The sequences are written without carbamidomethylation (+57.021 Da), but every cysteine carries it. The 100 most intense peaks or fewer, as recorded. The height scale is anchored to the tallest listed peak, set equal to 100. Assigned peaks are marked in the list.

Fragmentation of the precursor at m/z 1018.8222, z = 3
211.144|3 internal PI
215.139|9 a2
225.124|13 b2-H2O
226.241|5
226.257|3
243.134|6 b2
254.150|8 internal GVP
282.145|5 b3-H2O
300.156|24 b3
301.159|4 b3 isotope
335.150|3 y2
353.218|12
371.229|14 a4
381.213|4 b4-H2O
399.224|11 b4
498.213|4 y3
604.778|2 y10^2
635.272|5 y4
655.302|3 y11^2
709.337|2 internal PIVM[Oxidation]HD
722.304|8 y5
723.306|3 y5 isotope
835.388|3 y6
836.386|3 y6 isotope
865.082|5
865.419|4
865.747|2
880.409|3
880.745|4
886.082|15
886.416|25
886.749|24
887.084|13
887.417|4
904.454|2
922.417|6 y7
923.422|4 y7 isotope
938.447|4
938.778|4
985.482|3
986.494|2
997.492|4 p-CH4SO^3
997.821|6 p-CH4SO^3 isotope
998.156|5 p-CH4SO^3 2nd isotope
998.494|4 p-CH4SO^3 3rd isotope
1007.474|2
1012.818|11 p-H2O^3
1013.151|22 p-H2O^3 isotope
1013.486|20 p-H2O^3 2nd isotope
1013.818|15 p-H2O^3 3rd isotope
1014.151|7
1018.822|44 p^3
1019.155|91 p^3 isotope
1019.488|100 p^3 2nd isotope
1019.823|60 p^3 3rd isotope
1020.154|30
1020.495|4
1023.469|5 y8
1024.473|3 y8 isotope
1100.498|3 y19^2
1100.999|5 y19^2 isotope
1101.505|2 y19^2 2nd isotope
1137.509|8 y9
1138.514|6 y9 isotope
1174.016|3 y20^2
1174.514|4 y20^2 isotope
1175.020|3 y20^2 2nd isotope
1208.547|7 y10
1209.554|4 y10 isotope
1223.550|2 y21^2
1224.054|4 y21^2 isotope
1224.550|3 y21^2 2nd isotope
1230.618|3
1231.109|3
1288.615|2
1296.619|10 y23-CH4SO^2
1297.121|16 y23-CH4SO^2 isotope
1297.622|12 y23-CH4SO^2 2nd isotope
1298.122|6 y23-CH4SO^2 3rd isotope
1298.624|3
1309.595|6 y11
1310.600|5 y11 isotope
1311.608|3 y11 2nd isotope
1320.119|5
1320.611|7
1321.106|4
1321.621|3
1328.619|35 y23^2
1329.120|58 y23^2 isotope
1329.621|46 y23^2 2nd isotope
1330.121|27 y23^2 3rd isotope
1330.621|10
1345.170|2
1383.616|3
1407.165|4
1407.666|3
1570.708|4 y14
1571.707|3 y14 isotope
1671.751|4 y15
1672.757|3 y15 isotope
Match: ELGVPIVM[Oxidation]HDYLTGGFTANTSLSHYCR (0.99)
PTMs: oxidation on M8
Formula: C134H204N36O42S2
Calculated mass: 3053.4375 Da
Mass error: +2.4 ppm
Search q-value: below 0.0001
Protein: Ribulose bisphosphate carboxylase large chain (rbcL, O03042)
Residues: 259-285
Organism: Arabidopsis thaliana
Order not fixed by the main ion series: E1-L2, P5-I6, H9-L12, G14-F16, C26-R27

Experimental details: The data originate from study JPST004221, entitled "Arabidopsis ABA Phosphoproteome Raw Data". The sample originates from Arabidopsis thaliana. The sample: strain: Col-0; genotype: wild type; material: shoot; treatment: abscisic acid (ABA); dose: 50 µM; time: 90 min; extract: phosphopeptide enrichment (HAMMOC). Cleavage enzyme: trypsin. Acquisition details: instrument Q Exactive, fragmentation HCD.